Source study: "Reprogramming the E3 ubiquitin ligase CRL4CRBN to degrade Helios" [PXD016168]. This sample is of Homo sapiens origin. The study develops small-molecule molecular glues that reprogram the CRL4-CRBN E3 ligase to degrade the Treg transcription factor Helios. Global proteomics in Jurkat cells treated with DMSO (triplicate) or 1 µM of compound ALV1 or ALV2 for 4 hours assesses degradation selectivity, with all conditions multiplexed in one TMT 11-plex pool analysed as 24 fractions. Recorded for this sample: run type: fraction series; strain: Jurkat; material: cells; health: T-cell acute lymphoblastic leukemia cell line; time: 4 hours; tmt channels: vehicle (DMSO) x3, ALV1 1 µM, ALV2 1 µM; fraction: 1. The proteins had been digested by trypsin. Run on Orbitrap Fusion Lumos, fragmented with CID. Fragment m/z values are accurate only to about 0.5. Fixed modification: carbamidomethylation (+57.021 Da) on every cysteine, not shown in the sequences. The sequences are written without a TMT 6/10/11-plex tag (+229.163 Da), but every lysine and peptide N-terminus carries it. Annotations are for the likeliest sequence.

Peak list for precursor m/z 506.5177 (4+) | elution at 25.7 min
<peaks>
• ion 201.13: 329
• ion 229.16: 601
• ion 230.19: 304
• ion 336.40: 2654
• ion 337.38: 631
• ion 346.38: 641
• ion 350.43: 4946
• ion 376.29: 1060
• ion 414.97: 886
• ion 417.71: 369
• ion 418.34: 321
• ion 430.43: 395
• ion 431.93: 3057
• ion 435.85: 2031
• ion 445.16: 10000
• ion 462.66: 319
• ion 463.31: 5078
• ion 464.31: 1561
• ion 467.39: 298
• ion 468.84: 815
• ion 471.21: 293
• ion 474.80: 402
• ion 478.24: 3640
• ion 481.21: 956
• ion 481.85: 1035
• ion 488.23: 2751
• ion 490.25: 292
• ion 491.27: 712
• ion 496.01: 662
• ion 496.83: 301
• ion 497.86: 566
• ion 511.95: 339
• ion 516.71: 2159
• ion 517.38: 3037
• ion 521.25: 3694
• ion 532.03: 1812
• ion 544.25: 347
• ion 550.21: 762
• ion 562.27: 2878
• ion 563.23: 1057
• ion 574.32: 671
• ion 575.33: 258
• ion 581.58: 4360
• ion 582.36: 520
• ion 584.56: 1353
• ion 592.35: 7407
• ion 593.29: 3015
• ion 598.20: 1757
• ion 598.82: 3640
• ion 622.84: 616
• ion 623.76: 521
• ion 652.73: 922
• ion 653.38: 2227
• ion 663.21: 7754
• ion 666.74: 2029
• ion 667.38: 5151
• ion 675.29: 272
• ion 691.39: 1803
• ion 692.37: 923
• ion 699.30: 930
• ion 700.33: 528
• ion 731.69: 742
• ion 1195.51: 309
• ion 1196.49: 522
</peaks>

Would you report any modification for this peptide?
No, nothing to report.

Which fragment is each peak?
y1 +K	376.29
y2 +S	463.31
y3 +E	592.35
y4 +V	691.39
y4^2	346.38
y5^2 +H	414.97
y7^2 +AY	532.03
y8^2 +V	581.58
y9^2 +Y	663.21
y10^2 +H	731.69
y10^3	488.23
b2 +CT	491.27
b3 +A	562.27
b4 +H	699.30
b4^2	350.43
b5^2 +Y	431.93
b6^2 +V	481.21
b7^2 +A	516.71
b8 +Y	1195.51
b8^2	598.20
b9^2 +H	666.74
b9^3	445.16
b10^3 +V	478.24
b11^3 +E	521.25
y3-H2O	574.32
b3-H2O	544.25
y2+i	464.31
b3+i	563.23
y3+i	593.29
y4+i	692.37
b4+i	700.33

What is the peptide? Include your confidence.
CTAHYVAYHVESK
ID confidence: 0.99

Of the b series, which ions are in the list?
b2, b3, b4, b5, b6, b7, b8, b9, b10 and b11.